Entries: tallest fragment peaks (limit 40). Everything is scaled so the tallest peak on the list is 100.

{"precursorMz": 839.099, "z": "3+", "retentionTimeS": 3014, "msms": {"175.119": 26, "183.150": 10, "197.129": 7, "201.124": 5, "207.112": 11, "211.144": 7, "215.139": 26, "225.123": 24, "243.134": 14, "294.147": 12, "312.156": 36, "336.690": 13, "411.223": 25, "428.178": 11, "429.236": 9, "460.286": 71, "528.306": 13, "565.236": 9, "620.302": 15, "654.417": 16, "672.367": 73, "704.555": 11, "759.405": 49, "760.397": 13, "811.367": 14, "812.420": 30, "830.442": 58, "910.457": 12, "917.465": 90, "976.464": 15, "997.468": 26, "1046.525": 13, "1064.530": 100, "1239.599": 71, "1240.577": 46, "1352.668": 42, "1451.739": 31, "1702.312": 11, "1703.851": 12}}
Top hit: (ac)-VTSVVFHPSQDLVFSASPDATIR
Match confidence: fairly high
Calculated monoisotopic mass: 2514.2755 Da | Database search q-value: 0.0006 | Order not fixed by the main ion series: V1-T2, S3-V4, F6-H7, P8-S9, Q10-D11, P18-D19, A20-I22
Peak annotations:
| m/z | ion |
|---|---|
| 1064.530 | y10 |
| 917.465 | y9 |
| 672.367 | y6 |
| 1239.599 | b11 |
| 460.286 | y4 |
| 830.442 | y8 |
| 759.405 | y7 |
| 1352.668 | b12 |
| 312.156 | b3-H2O |
| 1451.739 | b13 |
| 812.420 | b7 |
| 175.119 | y1 |
| 215.139 | a2 |
| 411.223 | b4-H2O |
| 225.123 | b2-H2O |
| 620.302 | b11++ |
| 243.134 | b2 |
| 1046.525 | y10-H2O |
| 760.397 | y14++ |
| 336.690 | y6++ |
| 528.306 | b5 |
| 1703.851 | y16 |
| 428.178 | PSQD internal |
| 429.236 | b4 |

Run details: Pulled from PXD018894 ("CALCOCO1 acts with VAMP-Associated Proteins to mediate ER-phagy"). The material is from Homo sapiens. Recorded for this sample: strain: Flp-In T-REx HEK293; material: cell lysate; genotype: stable expression of EGFP-CALCOCO1; treatment: bait: EGFP-CALCOCO1; extract: GFP immunoprecipitate. Digestion was done with trypsin. Mass spectrometer: Q Exactive. Fragmentation method: HCD.